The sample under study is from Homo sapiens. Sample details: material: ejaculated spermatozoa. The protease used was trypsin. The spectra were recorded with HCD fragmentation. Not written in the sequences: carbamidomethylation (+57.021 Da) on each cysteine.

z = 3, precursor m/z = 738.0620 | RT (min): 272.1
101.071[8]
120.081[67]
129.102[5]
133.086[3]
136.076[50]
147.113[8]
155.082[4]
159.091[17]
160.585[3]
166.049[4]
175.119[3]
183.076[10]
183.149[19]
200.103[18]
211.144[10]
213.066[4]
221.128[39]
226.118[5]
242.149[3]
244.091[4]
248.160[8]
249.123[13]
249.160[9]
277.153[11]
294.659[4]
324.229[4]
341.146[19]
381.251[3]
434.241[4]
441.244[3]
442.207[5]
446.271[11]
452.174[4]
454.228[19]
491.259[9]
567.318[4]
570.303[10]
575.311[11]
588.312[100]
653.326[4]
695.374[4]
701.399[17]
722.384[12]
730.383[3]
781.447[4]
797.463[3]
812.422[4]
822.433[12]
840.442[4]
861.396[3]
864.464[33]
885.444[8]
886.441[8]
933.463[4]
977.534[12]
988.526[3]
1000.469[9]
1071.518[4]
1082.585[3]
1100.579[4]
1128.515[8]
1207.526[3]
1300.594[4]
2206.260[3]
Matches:
1. TFPILGSVGDTFLYLPGWTK | 0.90
Molecular formula: C108H158N22O28; Theoretical neutral mass: 2211.1616 Da; Error: +1.2 ppm; Explained intensity: 66%; Backbone bonds with an ion: 9 of 19; Protein match: Beta-galactosidase-1-like protein (GLB1L, Q6UWU2); Residues: 544-563; Measured neutral mass: 2211.164 Da
Annotation:
101.071[8] = none
120.081[67] = F immonium
129.102[5] = y1-H2O
133.086[3] = none
136.076[50] = Y immonium
147.113[8] = y1
155.082[4] = PG internal
159.091[17] = W immonium
160.585[3] = none
166.049[4] = none
175.119[3] = none
183.076[10] = none
183.149[19] = PI-CO internal
200.103[18] = none
211.144[10] = PI internal
213.066[4] = none
221.128[39] = a2
226.118[5] = none
242.149[3] = none
244.091[4] = none
248.160[8] = y2
249.123[13] = b2
249.160[9] = LY-CO internal
277.153[11] = LY internal
294.659[4] = y5²⁺
324.229[4] = PIL internal
341.146[19] = none
381.251[3] = PILG internal
434.241[4] = y3
441.244[3] = b4-H2O
442.207[5] = PGWT internal
446.271[11] = none
452.174[4] = none
454.228[19] = none
491.259[9] = y4
567.318[4] = none
570.303[10] = y5-H2O
575.311[11] = none
588.312[100] = y5
653.326[4] = none
695.374[4] = none
701.399[17] = y6
722.384[12] = none
730.383[3] = none
781.447[4] = none
797.463[3] = b8-H2O
812.422[4] = none
822.433[12] = none
840.442[4] = none
861.396[3] = none
864.464[33] = y7
885.444[8] = none
886.441[8] = none
933.463[4] = none
977.534[12] = y8
988.526[3] = none
1000.469[9] = none
1071.518[4] = none
1082.585[3] = none
1100.579[4] = none
1128.515[8] = none
1207.526[3] = none
1300.594[4] = none
2206.260[3] = none